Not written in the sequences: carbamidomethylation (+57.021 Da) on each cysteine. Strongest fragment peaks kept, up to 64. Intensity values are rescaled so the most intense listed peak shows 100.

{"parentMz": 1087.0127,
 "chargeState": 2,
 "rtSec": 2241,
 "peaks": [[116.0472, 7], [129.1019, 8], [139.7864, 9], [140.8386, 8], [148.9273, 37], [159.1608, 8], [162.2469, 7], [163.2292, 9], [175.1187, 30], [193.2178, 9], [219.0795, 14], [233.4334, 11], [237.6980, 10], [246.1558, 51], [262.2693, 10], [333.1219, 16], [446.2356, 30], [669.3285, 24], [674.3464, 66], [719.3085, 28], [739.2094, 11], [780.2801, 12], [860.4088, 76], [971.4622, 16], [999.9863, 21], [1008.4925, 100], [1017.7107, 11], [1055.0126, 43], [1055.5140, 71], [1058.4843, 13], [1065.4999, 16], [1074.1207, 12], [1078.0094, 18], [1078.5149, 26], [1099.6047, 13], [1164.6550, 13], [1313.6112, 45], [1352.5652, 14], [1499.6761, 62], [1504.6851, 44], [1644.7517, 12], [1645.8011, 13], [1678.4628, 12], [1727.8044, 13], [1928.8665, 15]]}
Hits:
  [Acetyl]-DQQVRPSMITDADVEAEAR: 0.30
  other: 0.70
Measured neutral mass: 2172.011 Da
Labelled peaks: 175.12 [y1]; 219.08 [internal SM]; 246.16 [y2]; 446.24 [y4]; 669.33 [b5]; 674.35 [y6]; 860.41 [y8]; 999.99 [y18-NH3^2]; 1008.49 [y18^2]; 1078.01 [parent-H2O^2]; 1078.51 [parent-H2O^2 13C]; 1313.61 [b11]; 1499.68 [b13]; 1504.69 [y14]

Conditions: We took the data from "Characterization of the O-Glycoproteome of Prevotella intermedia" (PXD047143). Origin (species): Prevotella intermedia ATCC 25611 = DSM 20706. Experimental condition: strain: ATCC 25611. The digestion used trypsin. These spectra were measured on Orbitrap Fusion Lumos.